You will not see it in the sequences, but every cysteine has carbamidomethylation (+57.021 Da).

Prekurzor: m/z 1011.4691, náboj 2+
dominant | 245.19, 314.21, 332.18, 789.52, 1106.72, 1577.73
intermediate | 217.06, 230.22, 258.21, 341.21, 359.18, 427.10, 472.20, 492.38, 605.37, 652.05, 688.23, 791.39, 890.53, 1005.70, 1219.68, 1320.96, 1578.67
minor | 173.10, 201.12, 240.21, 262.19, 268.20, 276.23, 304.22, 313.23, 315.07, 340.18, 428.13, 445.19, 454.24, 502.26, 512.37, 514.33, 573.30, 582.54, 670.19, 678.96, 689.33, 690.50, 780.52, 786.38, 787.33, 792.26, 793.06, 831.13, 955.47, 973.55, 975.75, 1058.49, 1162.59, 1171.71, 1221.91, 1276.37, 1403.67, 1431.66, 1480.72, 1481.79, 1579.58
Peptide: DESLPCTITDVWISEEK (99%)
Monoisotopic mass: 2020.9299 Da; Mass error: -3.1 ppm; Intensity explained: 72%; Bonds covered: 13 of 16; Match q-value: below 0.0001; Source protein: Serine/threonine-protein kinase Nek1 (NEK1, Q96PY6); Location: 912-928; Protein's organism: Homo sapiens; Observed mass: 2020.924 Da; Order not shown by the fragments: D1-E2, S14-E15, E16-K17
Annotated peaks:
217.06 a2
245.19 b2
258.21 y2-H2O
276.23 y2
304.22 a3
314.21 b3-H2O
332.18 b3
427.10 b4-H2O
445.19 b4
492.38 y4
514.33 a5
605.37 y5
652.05 y11-H2O²⁺
780.52 y13-H2O²⁺
786.38 b7-NH3
789.52 y13²⁺
791.39 y6
792.26 y6 iso1
890.53 y7
1005.70 y8
1106.72 y9
1219.68 y10
1320.96 y11
1480.72 y12
1481.79 y12 iso1
1577.73 y13
1578.67 y13 iso1

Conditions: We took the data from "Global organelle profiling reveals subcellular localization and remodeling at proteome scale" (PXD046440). Species listed for the study: Homo sapiens and Human coronavirus OC43. Experimental condition: strain: HEK293; material: cells. Proteolysis: trypsin. Fragmentation by HCD; spectra measured on Orbitrap Fusion Lumos. MS2 resolution: low (0.5 m/z tolerance).